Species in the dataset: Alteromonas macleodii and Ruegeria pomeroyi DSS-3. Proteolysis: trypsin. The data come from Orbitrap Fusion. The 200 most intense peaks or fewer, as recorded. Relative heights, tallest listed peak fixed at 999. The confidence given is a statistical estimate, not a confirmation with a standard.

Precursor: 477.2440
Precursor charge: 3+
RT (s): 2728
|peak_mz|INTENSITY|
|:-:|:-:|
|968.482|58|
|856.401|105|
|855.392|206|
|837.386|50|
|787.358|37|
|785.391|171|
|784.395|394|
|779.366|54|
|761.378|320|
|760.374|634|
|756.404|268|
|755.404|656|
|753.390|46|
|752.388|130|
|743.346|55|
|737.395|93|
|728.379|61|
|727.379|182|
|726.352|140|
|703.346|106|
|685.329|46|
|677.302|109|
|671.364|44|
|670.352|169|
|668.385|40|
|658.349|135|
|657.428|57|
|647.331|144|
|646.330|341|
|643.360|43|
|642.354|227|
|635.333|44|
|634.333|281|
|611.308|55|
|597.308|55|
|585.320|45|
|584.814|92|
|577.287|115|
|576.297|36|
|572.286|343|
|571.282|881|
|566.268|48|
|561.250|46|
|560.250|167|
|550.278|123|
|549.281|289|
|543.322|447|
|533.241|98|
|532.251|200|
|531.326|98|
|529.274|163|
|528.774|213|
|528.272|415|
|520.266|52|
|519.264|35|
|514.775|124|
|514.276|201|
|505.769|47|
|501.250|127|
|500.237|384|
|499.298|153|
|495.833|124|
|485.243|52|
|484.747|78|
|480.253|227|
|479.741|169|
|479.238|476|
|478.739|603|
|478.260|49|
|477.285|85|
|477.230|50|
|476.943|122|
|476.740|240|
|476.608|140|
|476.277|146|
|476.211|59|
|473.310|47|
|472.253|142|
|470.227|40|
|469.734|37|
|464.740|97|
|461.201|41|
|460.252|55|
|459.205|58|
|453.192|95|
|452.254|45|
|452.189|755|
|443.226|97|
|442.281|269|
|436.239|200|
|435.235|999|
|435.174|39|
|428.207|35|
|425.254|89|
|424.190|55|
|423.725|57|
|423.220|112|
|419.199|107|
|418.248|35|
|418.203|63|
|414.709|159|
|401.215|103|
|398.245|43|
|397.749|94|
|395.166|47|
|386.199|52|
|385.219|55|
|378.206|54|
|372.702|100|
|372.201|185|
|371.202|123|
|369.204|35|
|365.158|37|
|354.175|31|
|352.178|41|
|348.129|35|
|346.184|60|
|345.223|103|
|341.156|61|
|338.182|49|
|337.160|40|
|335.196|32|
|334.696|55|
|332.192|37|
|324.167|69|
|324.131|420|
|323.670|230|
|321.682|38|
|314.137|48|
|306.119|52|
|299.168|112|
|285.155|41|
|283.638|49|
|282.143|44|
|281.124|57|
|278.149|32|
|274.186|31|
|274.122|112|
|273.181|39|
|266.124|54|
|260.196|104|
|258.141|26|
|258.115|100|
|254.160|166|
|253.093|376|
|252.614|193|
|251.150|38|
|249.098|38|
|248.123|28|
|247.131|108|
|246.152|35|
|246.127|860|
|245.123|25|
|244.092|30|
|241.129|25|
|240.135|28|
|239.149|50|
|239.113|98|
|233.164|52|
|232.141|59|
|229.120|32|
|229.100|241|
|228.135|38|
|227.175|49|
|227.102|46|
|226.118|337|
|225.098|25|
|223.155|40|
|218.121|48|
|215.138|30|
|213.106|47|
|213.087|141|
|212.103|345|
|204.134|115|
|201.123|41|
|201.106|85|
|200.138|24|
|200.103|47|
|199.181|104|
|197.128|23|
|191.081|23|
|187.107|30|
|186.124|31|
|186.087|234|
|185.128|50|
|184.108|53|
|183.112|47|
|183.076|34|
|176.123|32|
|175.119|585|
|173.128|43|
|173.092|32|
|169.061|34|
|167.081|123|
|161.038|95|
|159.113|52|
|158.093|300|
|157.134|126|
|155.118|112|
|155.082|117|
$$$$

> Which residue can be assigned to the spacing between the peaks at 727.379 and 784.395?
The gap is 57.016, which matches glycine (G), residue mass 57.021.

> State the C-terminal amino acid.
R, arginine.

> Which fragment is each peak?
435.24	y3
571.28	b5
760.37	y7
175.12	y1
784.40	b8
212.10	internal GGP
572.29	b5 iso1
646.33	y5
761.38	y7 iso1
158.09	y1-NH3
549.28	y4
756.40	a8
323.67	y5(2+)
642.35	a6
436.24	y3 iso1
532.25	y4-NH3
727.38	b7
785.39	b8 iso1
670.35	b6
647.33	y5 iso1
371.20	b3
703.35	y6
418.20	y3-NH3
728.38	b7 iso1
743.35	y7-NH3
239.15	b2-NH3
338.18	y2
218.12	y3(2+)
213.11	internal GGP iso1
643.36	a6 iso1
285.16	internal AVGG
352.18	y6(2+)
228.14	internal AVG
176.12	y1 iso1
354.18	b3-NH3

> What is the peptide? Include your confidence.
VRDEAVGGPNPYR
Confidence: 99%
Competing matches: none
Probable second peptide in the scan: DHAQPQPDTPGLR/3 at m/z 477.90, with b2 253.09, b3 324.13, y3 345.22, b4 452.19, y5 543.32, y6 658.35, b6 677.30, y7 755.40